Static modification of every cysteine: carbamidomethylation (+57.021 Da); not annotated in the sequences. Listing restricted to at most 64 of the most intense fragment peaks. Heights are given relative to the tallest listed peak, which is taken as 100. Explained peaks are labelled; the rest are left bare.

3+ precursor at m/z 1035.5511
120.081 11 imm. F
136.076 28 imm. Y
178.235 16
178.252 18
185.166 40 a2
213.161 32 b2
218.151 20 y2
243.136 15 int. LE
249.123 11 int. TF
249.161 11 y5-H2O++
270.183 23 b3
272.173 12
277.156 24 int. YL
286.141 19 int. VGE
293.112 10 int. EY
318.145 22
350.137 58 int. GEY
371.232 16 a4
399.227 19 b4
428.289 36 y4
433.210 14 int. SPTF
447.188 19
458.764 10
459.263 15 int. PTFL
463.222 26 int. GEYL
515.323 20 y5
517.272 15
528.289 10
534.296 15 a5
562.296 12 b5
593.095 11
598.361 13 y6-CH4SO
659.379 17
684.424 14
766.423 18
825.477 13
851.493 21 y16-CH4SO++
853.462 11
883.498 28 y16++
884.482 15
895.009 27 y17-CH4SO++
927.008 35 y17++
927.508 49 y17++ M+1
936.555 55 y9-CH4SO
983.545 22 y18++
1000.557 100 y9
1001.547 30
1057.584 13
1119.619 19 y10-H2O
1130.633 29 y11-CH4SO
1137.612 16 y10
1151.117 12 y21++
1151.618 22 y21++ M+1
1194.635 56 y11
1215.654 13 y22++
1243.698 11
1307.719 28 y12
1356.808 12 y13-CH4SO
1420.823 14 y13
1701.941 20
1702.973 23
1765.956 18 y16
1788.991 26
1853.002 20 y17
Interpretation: LVGEYLESTFISPTFLIGHPQIM[+15.9949]SPLAK (secure)
Monoisotopic mass: 3103.6304 Da | Precursor mass error: +0.3 ppm | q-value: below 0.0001 | Protein: Lysine--tRNA ligase (kars-1, Q22099) | Residues: 427-454 | Protein's organism: Caenorhabditis elegans

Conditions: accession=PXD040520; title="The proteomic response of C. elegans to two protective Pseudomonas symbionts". Sample species: Caenorhabditis elegans. Experimental condition: material: whole body; genotype: wild type; treatment: Pseudomonas lurida MYb11; time: 12 h post L4 (young adult); medium: peptone-free medium plates. Proteins were cut into peptides with trypsin. MS/MS on Orbitrap Fusion Lumos, fragmentation by HCD.